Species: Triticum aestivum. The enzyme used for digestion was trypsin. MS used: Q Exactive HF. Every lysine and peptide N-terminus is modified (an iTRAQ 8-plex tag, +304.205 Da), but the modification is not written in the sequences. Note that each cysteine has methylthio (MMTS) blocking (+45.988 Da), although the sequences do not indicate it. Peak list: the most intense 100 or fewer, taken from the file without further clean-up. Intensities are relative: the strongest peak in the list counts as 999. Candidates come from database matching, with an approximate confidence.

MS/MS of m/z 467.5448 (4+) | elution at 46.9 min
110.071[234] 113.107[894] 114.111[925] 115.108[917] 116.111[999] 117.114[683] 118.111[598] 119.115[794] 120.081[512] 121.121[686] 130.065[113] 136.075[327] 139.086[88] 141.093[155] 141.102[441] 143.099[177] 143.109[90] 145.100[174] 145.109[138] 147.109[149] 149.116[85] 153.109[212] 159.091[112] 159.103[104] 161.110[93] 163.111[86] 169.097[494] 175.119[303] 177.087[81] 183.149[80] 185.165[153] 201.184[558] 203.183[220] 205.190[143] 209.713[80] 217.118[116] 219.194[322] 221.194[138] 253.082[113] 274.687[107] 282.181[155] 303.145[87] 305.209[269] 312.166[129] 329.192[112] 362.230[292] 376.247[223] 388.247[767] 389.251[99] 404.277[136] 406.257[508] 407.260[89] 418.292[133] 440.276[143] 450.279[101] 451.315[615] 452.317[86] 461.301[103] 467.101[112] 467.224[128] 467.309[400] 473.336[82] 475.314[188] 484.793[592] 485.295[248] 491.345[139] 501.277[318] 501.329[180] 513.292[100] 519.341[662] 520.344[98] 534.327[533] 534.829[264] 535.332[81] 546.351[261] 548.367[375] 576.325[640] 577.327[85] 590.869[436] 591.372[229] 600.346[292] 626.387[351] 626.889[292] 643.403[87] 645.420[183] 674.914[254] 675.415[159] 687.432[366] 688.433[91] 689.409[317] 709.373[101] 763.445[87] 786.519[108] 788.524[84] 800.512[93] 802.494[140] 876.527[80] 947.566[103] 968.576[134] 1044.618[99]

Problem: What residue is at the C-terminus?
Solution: Lysine, written K.

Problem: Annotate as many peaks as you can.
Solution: {"113.11": "tag reporter", "114.11": "tag reporter", "115.11": "tag reporter", "116.11": "tag reporter", "117.11": "tag reporter", "118.11": "tag reporter", "119.12": "tag reporter", "121.12": "tag reporter", "136.08": "immonium Y", "274.69": "y2++", "282.18": "int(LPA)", "305.21": "tag ion", "406.26": "b1", "407.26": "b1 isotope", "450.28": "y9+++", "451.32": "y1", "452.32": "y1 isotope", "484.79": "y5++", "485.30": "y5++ isotope", "491.35": "a2", "501.33": "b2-H2O", "519.34": "b2", "520.34": "b2 isotope", "534.33": "y6++", "534.83": "y6++ isotope", "535.33": "y6++ 2nd isotope", "548.37": "y2", "590.87": "y7++", "591.37": "y7++ isotope", "626.39": "y8++", "626.89": "y8++ isotope", "674.91": "y9++", "675.42": "y9++ isotope", "687.43": "b4", "688.43": "b4 isotope", "800.51": "b5", "968.58": "y5"}

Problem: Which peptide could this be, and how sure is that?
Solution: TLPALVTYRPK
Confidence: 99%